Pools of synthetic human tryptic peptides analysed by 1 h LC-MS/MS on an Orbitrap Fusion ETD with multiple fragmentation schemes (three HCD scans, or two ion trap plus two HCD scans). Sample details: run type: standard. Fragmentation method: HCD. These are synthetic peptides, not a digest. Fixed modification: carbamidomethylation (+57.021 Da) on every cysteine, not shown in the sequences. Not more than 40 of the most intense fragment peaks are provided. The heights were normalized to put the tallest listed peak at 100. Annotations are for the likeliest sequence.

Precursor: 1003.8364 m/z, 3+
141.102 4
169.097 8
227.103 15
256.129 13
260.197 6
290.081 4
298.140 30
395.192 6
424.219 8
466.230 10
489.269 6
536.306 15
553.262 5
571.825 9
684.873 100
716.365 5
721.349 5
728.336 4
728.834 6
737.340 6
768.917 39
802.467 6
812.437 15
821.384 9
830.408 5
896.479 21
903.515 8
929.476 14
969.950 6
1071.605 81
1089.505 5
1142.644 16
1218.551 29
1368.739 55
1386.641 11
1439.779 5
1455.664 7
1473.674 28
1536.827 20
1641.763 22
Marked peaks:
internal-PA-CO 141.102
internal-PA 169.097
internal-EP 227.103
internal-PAS 256.129
y2+ 260.197
internal-CE 290.081
internal-EPA 298.140
internal-PAPE 395.192
internal-PASPA 424.219
internal-PAPEA 466.230
y4+ 489.269
y10++ 536.306
y11++ 571.825
y13++ 684.873
b6+ 716.365
b13-H2O++ 728.336
b13-NH3++ 728.834
b13++ 737.340
y15++ 768.917
y7+ 802.467
y16++ 812.437
b15++ 821.384
b7+ 830.408
y18++ 896.479
y8+ 903.515
b8+ 929.476
b18++ 969.950
y10+ 1071.605
b9+ 1089.505
y11+ 1142.644
b10+ 1218.551
y13+ 1368.739
b12+ 1386.641
y14+ 1439.779
b13-H2O+ 1455.664
b13+ 1473.674
y15+ 1536.827
b15+ 1641.763
First choice: MKVEDLNVCEPASPAPEAPATSLLNDLK, probability 0.99
Calculated mass: 3008.4835 Da
Precursor error: +1.3 ppm
Measured neutral mass: 3008.487 Da
Order not shown by the fragments: M1-L6, P11-A12, P16-E17, P19-A20, S22-L24, N25-D26, L27-K28